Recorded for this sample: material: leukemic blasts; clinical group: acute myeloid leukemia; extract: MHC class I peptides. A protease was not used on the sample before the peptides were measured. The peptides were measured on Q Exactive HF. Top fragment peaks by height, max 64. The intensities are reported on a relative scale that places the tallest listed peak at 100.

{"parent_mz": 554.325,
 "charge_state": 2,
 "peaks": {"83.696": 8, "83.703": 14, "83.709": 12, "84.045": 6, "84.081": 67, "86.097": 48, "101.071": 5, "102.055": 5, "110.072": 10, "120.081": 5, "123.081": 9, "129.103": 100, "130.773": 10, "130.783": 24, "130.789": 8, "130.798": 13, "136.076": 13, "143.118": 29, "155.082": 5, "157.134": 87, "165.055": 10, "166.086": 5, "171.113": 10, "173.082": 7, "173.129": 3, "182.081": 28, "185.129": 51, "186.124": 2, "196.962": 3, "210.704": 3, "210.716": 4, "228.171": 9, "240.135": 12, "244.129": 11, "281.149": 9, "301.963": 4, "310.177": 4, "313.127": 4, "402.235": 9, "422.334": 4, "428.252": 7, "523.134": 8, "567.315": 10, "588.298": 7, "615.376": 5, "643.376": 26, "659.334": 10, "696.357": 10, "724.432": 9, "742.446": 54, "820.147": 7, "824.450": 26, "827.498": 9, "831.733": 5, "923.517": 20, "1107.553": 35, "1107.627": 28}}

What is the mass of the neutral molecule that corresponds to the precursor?
It is 1106.635 Da, since (m/z − 1.00728) × 2 gives that value.

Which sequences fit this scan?
AIVKEKGTVY 99%

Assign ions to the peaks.
182.081 y1 +Y | 281.149 y2 +V | 567.315 y5 +KGT | 696.357 y6 +E | 824.450 y7 +K | 923.517 y8 +V | 185.129 b2 +AI | 827.498 b8 | 157.134 a2 | 84.045 imm(E-H2O) | 84.081 imm(K-NH3) | 86.097 imm(L/I) | 102.055 imm(E) | 136.076 imm(Y)